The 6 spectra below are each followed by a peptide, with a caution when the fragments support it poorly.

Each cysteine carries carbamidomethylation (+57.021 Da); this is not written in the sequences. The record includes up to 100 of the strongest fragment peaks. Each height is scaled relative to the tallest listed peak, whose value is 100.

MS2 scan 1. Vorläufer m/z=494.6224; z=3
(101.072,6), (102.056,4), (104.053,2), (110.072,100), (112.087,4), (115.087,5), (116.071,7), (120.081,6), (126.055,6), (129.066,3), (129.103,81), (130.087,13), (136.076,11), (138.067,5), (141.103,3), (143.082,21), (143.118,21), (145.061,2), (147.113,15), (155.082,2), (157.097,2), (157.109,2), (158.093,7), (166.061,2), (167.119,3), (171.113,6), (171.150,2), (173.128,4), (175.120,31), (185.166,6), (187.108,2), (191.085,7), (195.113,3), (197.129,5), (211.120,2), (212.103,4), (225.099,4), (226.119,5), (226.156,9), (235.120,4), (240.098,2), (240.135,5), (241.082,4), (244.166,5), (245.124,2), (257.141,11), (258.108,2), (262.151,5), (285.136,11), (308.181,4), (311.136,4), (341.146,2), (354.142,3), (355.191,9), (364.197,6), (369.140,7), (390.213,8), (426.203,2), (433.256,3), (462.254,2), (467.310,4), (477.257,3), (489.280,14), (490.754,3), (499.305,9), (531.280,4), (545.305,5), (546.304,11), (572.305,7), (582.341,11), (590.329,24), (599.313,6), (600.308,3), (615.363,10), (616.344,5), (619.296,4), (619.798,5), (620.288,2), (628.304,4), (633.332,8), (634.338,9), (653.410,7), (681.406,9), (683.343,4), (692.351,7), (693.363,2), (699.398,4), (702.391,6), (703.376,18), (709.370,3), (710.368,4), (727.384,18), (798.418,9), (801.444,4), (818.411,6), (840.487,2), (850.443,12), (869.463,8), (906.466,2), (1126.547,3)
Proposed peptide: RVASPAVVSPGTGKR [very likely, 90%]
Formula: C63H112N22O19
Order not shown by the fragments: R1-A6, P10-G13
Explained peaks:
mz,ion
112.087,imm(R-NH3)
120.081,b2-NH3^2
157.109,y1-H2O
158.093,y1-NH3
175.120,y1
308.181,y6^2
582.341,b6
590.329,b13^2
615.363,y6
653.410,a7
681.406,b7
702.391,y7
801.444,y8

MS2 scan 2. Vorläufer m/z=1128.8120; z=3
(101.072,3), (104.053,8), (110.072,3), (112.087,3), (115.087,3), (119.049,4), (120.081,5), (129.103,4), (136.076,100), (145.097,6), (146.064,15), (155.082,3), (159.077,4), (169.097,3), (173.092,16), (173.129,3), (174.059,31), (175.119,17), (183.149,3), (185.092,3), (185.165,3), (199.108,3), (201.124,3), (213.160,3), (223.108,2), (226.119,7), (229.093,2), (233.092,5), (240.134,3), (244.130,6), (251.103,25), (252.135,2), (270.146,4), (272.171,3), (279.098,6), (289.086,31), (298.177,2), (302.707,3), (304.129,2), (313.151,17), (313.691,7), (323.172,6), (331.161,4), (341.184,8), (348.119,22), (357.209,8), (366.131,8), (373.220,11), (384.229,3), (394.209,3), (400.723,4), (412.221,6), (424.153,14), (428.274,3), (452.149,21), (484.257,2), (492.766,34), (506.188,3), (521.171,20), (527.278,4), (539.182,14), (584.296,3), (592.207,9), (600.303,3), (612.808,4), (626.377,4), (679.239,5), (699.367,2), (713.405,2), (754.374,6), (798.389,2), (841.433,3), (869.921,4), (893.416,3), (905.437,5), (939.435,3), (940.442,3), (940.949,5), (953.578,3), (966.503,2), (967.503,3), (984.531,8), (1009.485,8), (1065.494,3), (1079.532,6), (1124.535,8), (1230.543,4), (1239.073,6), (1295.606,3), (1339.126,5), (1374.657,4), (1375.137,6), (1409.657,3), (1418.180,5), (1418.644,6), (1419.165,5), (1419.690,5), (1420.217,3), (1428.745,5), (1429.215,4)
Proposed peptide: [+42.0106]-MDYSASINDTEHAAGSSPWGNS[+79.9663]PSSSPRPTR [near certain, 99%]
Formula: C137H207N42O55PS
Order not shown by the fragments: A5-S22, P23-S24, P27-R28, P29-T30
Explained peaks:
mz,ion
104.053,imm(M)
110.072,imm(H)
112.087,imm(R-NH3)
136.076,imm(Y)
146.064,a1
159.077,int(SA)
173.129,int(SI-CO)
174.059,b1
175.119,y1
185.092,int(SP)
199.108,int(PT)
201.124,int(SI)
223.108,int(YS-CO)
233.092,int(YS-H2O)
251.103,int(YS)
279.098,int(DY)
289.086,b2
313.691,y5^2
348.119,int(DYS-H2O)
357.209,y6^2
366.131,int(DYS)
373.220,y3
400.723,y7^2
424.153,a3
452.149,b3
484.257,y9-NH3^2
492.766,y9^2
521.171,b4-H2O
527.278,y10-H3PO4^2
539.182,b4
584.296,y11-H3PO4^2
592.207,b5-H2O
612.808,y12-H3PO4^2
626.377,y5
679.239,b6-H2O
713.405,y6
754.374,y14-H3PO4^2
869.921,y17-H3PO4^2
905.437,y18-H3PO4^2
940.949,y19-H3PO4^2
967.503,y9-NH3
984.531,y9
1009.485,y20-H3PO4^2
1124.535,y22-H3PO4^2
1239.073,y24-H3PO4^2
1295.606,y25-H3PO4^2
1339.126,y26-H3PO4^2

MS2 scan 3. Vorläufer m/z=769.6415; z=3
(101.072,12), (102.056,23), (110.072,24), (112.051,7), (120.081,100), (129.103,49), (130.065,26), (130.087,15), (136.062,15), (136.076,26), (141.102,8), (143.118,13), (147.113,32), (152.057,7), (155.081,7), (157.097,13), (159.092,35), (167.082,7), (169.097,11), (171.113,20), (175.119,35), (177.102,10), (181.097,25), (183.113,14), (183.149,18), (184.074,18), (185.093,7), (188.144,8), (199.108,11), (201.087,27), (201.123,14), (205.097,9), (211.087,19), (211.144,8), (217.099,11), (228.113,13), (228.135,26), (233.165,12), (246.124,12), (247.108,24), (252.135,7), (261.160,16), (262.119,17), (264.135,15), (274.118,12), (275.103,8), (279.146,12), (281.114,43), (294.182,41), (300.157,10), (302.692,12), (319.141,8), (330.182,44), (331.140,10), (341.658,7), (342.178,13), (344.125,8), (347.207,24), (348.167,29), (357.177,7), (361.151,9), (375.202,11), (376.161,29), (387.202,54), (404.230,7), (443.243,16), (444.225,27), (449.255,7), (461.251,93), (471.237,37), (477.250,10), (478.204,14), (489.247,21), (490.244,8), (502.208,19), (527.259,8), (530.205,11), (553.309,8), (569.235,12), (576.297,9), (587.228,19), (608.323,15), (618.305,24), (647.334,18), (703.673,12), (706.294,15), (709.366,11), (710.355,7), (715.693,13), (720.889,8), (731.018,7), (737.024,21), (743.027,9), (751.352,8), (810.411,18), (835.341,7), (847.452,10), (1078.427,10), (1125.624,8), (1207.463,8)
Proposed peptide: QYS[+79.9663]WGVAEVENEEHCDFK [very likely, 90%]
Formula: C97H136N25O37PS
Order not shown by the fragments: Q1-V9, N11-E12, C15-D16
Explained peaks:
mz,ion
101.072,a1
102.056,imm(E)
110.072,imm(H)
120.081,imm(F)
129.103,y1-H2O
130.087,y1-NH3
136.076,imm(Y)
147.113,y1
159.092,imm(W)
228.135,int(GVA)
264.135,a2
274.118,b2-H2O
275.103,b2-NH3
294.182,y2
300.157,int(VAE)
357.177,int(GVAE)
361.151,b3-H3PO4
569.235,y4
706.294,y5
835.341,y6
1078.427,y8
1207.463,y9

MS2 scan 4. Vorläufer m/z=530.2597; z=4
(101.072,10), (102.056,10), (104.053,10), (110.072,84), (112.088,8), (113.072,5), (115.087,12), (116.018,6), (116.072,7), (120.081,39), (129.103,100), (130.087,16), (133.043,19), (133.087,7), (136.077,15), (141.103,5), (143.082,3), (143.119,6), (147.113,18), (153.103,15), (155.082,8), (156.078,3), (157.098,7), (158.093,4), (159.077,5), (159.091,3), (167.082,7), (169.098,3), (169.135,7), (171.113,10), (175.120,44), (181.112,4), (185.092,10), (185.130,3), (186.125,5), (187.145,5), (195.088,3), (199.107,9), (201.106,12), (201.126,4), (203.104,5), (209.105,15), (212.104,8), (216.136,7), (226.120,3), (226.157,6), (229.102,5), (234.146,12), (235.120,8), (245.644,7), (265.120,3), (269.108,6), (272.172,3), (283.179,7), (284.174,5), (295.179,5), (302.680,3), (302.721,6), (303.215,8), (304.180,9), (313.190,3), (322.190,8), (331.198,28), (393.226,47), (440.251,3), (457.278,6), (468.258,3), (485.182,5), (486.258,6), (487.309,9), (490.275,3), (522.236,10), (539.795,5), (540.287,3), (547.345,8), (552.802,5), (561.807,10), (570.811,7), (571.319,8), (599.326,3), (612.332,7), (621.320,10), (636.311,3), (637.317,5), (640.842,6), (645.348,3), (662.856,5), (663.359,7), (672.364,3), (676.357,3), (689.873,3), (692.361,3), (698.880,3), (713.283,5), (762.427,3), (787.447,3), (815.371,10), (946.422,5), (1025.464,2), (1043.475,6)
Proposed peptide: TPGKSS[+79.9663]PVKLPMSEMHPSK [likely, 75%] / TPGKS[+79.9663]SPVKLPMSEMHPSK [long shot, 25%]
Explained peaks (top candidate):
mz,ion
102.056,imm(E)
104.053,imm(M)
110.072,imm(H)
129.103,y1-H2O
130.087,y1-NH3
147.113,y1
157.098,y3-H2O^2
171.113,a2
199.107,b2
216.136,y2-H2O
226.120,y4-NH3^2
234.146,y2
283.179,int(PGK)
313.190,y3-H2O
331.198,y3
468.258,y4
485.182,int(SEMH)
522.236,y9^2
692.361,y12^2
815.371,y7
946.422,y8
1025.464,y9-H2O
1043.475,y9

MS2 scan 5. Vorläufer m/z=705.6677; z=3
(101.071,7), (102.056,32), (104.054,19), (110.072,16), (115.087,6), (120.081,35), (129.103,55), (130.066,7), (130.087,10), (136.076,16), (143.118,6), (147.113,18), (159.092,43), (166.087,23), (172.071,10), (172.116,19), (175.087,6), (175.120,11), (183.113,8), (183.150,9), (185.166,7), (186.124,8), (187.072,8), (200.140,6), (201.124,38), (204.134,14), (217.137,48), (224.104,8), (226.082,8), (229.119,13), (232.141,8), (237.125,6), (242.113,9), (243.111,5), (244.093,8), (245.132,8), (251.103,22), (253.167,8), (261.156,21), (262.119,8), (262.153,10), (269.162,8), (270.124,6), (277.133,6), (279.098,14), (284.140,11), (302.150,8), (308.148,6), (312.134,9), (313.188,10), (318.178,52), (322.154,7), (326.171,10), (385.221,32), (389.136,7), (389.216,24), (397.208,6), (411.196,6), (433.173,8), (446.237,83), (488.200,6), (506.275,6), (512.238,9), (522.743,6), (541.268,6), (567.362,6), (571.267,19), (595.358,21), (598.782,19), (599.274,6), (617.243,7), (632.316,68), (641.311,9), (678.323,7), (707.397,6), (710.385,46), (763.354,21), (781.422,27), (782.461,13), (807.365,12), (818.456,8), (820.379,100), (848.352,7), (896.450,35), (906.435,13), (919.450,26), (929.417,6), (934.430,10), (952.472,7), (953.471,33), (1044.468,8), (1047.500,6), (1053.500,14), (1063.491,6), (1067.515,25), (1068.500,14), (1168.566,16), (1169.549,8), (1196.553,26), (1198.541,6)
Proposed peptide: DLRPLDADGNEVGMWGAGGGK [near certain, 99%]
Formula: C89H139N27O31S
Order not shown by the fragments: D1-L2, P4-L5
Explained peaks:
mz,ion
102.056,imm(E)
104.054,imm(M)
129.103,y1-H2O
130.087,y1-NH3
147.113,y1
159.092,imm(W)
172.071,int(GN)
186.124,y2-H2O
187.072,int(DA)
201.124,a2
204.134,y2
226.082,int(NE-H2O)
229.119,b2
243.111,int(GAGG)
244.093,int(NE)
261.156,y3
308.148,y7-NH3^2
318.178,y4
326.171,int(PLD)
385.221,b3
389.216,y5
397.208,int(PLDA)
446.237,y6
512.238,int(PLDAD)
567.362,a5
595.358,b5
598.782,b11^2
632.316,y7
710.385,b6
763.354,y8
781.422,b7
820.379,y9
896.450,b8
919.450,y10
953.471,b9
1067.515,b10
1168.566,a11
1196.553,b11

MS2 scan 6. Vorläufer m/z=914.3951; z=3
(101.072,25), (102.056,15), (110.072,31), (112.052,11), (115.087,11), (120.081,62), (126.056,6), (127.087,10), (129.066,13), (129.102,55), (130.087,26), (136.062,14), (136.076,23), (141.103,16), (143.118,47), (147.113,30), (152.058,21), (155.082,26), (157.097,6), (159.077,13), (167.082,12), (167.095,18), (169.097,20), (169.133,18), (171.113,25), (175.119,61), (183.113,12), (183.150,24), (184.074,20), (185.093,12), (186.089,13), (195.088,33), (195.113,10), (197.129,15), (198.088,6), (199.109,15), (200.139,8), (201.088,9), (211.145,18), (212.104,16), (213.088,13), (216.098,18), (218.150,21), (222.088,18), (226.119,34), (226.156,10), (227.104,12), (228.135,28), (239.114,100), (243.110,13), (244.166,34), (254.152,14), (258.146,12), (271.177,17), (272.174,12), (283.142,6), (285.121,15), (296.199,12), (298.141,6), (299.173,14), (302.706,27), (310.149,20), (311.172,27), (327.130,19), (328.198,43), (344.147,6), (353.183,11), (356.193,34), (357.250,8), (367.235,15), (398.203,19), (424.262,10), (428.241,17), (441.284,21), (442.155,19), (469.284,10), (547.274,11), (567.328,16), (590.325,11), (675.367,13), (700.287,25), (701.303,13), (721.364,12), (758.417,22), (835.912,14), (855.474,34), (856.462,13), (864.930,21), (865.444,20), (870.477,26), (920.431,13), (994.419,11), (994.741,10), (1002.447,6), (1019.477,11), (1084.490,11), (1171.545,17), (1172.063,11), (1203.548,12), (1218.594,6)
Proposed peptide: THADDSVLVGRS[+79.9663]PQDQNGGM[+15.9949]NGAYR [toss-up, 40%] / THADDS[+79.9663]VLVGRSPQDQNGGM[+15.9949]NGAYR [long shot, 10%] / THADDSVLVGRSPQDQNGGM[+15.9949]NGAY[+79.9663]R [long shot, 5%] / another sequence or form [toss-up, 45%]
Explained peaks (top candidate):
mz,ion
101.072,imm(Q)
110.072,imm(H)
136.076,imm(Y)
175.119,y1
239.114,b2
310.149,b3
920.431,b9-H2O

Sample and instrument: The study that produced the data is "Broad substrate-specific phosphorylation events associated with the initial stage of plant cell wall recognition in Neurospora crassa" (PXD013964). Source species: Neurospora crassa. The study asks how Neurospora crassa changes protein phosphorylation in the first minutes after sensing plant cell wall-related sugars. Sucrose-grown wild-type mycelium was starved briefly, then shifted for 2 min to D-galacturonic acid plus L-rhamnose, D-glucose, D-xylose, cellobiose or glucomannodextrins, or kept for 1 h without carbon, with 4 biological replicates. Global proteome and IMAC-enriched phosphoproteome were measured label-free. The sample was digested using trypsin. The instrument was Q Exactive.